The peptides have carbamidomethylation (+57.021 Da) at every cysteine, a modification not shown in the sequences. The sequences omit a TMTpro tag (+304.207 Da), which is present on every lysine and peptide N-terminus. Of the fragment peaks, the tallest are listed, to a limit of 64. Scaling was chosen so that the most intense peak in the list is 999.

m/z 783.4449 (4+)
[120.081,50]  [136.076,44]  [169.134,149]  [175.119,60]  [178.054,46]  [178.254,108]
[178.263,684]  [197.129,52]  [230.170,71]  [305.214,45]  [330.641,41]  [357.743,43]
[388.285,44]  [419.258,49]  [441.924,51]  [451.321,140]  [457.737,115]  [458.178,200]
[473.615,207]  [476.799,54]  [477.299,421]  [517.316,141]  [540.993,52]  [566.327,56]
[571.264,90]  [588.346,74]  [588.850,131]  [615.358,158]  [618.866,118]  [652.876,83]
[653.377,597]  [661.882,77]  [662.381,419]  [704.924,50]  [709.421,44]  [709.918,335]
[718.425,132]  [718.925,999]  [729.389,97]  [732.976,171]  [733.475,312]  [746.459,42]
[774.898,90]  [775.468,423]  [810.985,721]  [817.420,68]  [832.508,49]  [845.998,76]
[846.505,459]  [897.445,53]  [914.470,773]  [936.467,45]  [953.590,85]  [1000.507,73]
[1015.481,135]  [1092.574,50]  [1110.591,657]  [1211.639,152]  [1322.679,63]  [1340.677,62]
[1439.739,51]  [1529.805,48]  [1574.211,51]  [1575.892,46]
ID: KTDPWSLLAAVETPVPSDLQAQR
Certainty: 0.99
Formula: C128[13C]14H230N32[15N]4O42; Backbone bonds with an ion: 14 of 22; Order not fixed by the main ion series: K1-D3, P4-W5, P14-V15, S17-D18, L19-Q22
Peaks accounted for: 175.119 = y1; 615.358 = y5; 817.420 = y7; 914.470 = y8; 457.737 = y8 2+; 1110.591 = y10; 1211.639 = y11; 1340.677 = y12; 1439.739 = y13; 953.590 = b3; 477.299 = b3 2+; 618.866 = b5 2+; 662.381 = b6 2+; 718.925 = b7 2+; 775.468 = b8 2+; 810.985 = b9 2+; 846.505 = b10 2+; 897.445 = y8-NH3; 1092.574 = y10-H2O; 1322.679 = y12-H2O; 517.316 = b4-NH3 2+; 653.377 = b6-H2O 2+; 709.918 = b7-H2O 2+; 169.134 = internal PV-CO; 197.129 = internal PV; 305.214 = cleaved tag

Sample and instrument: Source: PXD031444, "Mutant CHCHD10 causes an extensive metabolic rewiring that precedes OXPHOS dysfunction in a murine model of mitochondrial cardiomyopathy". Material from Mus musculus was analysed. Sample conditions: material: heart. Proteins were digested with trypsin. How were the spectra acquired? On Orbitrap Fusion Lumos, using HCD.